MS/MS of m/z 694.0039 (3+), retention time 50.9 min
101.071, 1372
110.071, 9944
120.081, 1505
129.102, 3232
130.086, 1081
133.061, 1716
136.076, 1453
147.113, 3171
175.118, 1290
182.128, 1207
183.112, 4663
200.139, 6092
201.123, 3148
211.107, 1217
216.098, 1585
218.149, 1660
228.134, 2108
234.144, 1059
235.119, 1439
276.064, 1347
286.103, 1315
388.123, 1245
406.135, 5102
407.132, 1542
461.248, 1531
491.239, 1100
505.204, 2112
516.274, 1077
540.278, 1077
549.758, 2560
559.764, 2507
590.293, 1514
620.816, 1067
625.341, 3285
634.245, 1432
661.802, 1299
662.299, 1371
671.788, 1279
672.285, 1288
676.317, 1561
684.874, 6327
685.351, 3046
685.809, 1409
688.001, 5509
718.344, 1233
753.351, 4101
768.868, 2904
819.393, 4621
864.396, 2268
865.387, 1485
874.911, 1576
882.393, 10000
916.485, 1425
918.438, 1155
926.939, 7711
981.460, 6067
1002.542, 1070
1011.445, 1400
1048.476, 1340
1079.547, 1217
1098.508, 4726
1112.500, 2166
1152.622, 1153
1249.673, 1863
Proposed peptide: QVSQTTLSHPQYEESFAK (almost certain, 99%)
Modifications: none | Calculated mass: 2078.9909 Da | Mass error: -0.5 ppm | Observed mass: 2078.990 Da
Assigned peaks: 147.113 y1, 218.149 y2, 183.112 y3(2+), 1098.508 y9, 549.758 y9(2+), 661.802 y11(2+), 718.344 y12(2+), 768.868 y13(2+), 819.393 y14(2+), 926.939 y16(2+), 228.134 b2, 1079.547 b10, 540.278 b10(2+), 129.102 y1-18, 130.086 y1-17, 201.123 y2-17, 874.911 y15-17(2+), 211.107 b2-17, 101.071 a1, 200.139 a2, 688.001 parent-18(3+), 216.098 SQ internal, 235.119 HP internal, 110.071 imm H, 120.081 imm F, 136.076 imm Y, 662.299 y11(2+) M+1

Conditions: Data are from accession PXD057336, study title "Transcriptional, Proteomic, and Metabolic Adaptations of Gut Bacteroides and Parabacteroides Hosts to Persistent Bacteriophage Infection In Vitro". Pellets and lyophilized supernatants were lysed in SDS/TEAB, reduced with DTT, alkylated with IAA and trypsin-digested on S-Trap columns. 1D nanoLC-MS/MS ran on a 75 cm C18 column with a 140 min gradient on an Orbitrap Exploris 480, top-15 DDA. Digestion of the proteins employed trypsin. The spectra come from Orbitrap Exploris 480, and fragmentation was by HCD.